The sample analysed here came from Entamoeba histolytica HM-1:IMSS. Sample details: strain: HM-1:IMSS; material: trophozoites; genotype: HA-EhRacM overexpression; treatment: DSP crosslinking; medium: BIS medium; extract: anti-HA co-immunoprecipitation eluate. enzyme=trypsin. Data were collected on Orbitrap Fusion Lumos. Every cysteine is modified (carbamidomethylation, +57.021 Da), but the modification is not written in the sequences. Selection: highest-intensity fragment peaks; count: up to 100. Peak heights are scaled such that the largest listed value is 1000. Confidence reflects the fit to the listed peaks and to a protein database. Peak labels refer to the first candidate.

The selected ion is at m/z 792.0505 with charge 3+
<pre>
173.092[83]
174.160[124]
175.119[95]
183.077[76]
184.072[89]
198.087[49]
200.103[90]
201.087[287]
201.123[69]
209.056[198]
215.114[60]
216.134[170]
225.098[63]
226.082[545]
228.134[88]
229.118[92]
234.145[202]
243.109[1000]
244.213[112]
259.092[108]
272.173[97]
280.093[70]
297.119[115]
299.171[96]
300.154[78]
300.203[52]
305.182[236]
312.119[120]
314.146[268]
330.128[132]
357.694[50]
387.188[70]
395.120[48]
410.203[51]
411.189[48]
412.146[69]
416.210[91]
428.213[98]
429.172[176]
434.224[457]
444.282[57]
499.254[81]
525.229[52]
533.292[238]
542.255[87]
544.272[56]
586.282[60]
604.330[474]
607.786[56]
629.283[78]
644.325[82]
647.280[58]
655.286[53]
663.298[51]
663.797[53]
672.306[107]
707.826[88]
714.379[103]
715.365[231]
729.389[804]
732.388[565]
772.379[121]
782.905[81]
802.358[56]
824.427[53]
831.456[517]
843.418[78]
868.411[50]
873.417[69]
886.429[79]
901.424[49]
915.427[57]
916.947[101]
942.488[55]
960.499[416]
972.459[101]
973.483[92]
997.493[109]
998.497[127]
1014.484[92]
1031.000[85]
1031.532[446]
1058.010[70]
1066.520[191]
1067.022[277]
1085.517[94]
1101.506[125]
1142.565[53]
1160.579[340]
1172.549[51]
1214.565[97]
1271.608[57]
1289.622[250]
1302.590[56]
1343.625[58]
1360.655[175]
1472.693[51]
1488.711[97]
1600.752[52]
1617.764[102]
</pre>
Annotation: y2 (234.145) | y3 (305.182) | y4 (434.224) | y5 (533.292) | y6 (604.330) | y7 (732.388) | y8 (831.456) | y9 (960.499) | y10 (1031.532) | y11 (1160.579) | y12 (1289.622) | y13 (1360.655) | y14 (1488.711) | y15 (1617.764) | y17²⁺ (916.947) | y18²⁺ (973.483) | y19²⁺ (1031.000) | y20²⁺ (1066.520) | b2 (243.109) | b3 (314.146) | b4 (429.172) | b5 (542.255) | b6 (629.283) | b8 (886.429) | b9 (1014.484) | b10 (1085.517) | b11 (1214.565) | b11²⁺ (607.786) | b12²⁺ (672.306) | b13²⁺ (707.826) | y2-H2O (216.134) | y4-H2O (416.210) | y7-H2O (714.379) | y7-NH3 (715.365) | y7-H2O²⁺ (357.694) | y9-H2O (942.488) | y11-H2O (1142.565) | y12-H2O (1271.608) | y20-NH3²⁺ (1058.010) | b2-H2O (225.098) | b2-NH3 (226.082) | b3-NH3 (297.119) | b4-NH3 (412.146) | b5-NH3 (525.229) | b8-H2O (868.411) | b12-H2O²⁺ (663.298) | b12-NH3²⁺ (663.797) | a2 (215.114) | AE-CO internal (173.092) | AE-H2O internal (183.077) | QA internal (200.103) | AE internal (201.087) | LS internal (201.123) | VQ internal (228.134) | DL internal (229.118) | EE internal (259.092) | VQA internal (299.171) | ADL internal (300.154) | AEE-H2O internal (312.119) | AEE internal (330.128) | ADLS internal (387.188) | QADL internal (428.213) | y20²⁺ iso1 (1067.022)
Sequence: NQADLSKEQAEEAEVQAVEASK, probability 99%
Mods: none
Elemental formula: C97H160N28O41
Calculated monoisotopic mass: 2373.1296 Da
Error: +0.0 ppm
Share of listed intensity explained: 75%
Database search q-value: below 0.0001
Taxon: Entamoeba histolytica
Neutral mass: 2373.130 Da
Residues the ladder does not order: N1-Q2, S21-K22